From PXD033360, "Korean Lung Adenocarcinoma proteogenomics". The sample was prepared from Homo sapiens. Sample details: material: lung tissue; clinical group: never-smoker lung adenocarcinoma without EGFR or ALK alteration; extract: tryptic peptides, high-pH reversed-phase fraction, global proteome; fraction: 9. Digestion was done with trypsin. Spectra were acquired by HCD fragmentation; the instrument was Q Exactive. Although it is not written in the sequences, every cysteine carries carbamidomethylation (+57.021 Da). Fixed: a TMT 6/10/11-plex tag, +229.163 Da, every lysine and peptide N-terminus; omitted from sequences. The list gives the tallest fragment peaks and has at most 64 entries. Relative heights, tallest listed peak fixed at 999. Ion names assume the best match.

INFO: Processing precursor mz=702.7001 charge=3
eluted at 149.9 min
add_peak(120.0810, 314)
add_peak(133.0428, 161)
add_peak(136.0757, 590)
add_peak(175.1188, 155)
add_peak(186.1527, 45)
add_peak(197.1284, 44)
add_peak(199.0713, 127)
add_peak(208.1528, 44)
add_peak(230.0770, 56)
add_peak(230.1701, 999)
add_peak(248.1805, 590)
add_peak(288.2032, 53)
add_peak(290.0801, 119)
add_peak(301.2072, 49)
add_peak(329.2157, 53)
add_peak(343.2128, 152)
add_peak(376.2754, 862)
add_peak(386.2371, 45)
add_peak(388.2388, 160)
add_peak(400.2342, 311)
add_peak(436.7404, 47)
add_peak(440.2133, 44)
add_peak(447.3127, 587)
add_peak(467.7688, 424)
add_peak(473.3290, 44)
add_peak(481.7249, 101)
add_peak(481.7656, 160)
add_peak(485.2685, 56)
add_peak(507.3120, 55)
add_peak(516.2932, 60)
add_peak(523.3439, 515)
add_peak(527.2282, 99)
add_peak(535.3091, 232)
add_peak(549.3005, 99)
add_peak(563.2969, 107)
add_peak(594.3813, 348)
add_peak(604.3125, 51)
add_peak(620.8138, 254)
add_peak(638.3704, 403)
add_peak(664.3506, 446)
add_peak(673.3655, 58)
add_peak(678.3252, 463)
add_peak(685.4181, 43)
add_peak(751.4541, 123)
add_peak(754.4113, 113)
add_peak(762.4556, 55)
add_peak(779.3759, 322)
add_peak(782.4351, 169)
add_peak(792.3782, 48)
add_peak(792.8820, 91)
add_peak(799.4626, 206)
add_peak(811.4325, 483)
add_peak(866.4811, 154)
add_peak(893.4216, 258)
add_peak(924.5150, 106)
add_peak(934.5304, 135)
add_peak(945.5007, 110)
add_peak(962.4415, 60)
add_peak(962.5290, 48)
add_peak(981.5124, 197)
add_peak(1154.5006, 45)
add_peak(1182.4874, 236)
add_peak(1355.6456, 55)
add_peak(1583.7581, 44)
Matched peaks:
120.0810	imm. F
136.0757	imm. Y
230.1701	tag ion
343.2128	b4 2+
376.2754	y1
400.2342	b5 2+
481.7656	b6 2+
523.3439	y2
563.2969	b7 2+
620.8138	b8 2+
638.3704	y3
678.3252	b9 2+
685.4181	b4
751.4541	y4
782.4351	b5-NH3
792.3782	b11 2+
792.8820	b11 2+ isotope
799.4626	b5
866.4811	y5
934.5304	a6
945.5007	b6-NH3
962.5290	b6
981.5124	y6
1355.6456	b9
1583.7581	b11
Shortlist:
1) RGIENYYDDLDFK (confident, 99%)
Molecular formula: C90[13C]8H146N20[15N]2O29 | Theoretical neutral mass: 2105.0835 Da | Cleavages seen: 9 of 12 | Order not shown by the fragments: R1-E4